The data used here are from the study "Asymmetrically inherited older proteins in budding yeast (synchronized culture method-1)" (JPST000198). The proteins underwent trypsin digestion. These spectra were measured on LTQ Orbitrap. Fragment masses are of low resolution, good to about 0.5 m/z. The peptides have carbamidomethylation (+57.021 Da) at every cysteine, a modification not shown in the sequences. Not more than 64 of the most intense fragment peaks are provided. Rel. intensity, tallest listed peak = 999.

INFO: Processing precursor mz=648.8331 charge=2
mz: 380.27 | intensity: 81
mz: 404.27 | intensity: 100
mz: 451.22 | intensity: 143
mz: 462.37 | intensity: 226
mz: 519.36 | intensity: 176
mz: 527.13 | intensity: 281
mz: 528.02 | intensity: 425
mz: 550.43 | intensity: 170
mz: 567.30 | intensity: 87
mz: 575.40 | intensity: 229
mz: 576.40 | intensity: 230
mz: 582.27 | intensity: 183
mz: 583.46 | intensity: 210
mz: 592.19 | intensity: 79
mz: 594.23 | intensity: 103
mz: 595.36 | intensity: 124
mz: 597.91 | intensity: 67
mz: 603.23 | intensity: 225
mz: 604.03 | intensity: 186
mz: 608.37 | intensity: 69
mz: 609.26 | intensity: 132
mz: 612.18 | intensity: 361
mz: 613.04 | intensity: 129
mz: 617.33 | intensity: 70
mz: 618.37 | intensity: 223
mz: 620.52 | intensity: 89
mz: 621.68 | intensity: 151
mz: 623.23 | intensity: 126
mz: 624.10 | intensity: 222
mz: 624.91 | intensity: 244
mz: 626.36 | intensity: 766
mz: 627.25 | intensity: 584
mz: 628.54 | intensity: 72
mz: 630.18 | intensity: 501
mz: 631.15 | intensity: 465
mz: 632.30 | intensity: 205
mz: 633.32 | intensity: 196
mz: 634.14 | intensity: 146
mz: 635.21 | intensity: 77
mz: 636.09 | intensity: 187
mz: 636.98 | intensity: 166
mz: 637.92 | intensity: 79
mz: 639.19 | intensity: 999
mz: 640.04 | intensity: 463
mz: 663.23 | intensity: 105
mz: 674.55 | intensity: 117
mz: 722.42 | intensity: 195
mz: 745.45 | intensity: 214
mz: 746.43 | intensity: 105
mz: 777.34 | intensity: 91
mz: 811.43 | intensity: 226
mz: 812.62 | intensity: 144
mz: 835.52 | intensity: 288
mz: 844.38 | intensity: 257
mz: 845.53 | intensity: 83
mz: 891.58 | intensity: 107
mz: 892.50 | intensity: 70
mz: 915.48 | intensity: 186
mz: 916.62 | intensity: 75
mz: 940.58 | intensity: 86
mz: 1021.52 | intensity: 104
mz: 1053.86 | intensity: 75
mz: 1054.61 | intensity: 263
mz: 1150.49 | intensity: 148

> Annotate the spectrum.
- 462.37: y3 +WEK
- 575.40: y4 +I
- 674.55: y5 +V
- 811.43: y6 +H
- 940.58: y7 +E
- 1054.61: y8 +N
- 528.02: y8 2+
- 722.42: b6
- 835.52: b7 +I
- 1021.52: b8 +W
- 595.36: a5
- 812.62: y6 isotope

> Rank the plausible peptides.
1) IENEHVIWEK, near certain, 99%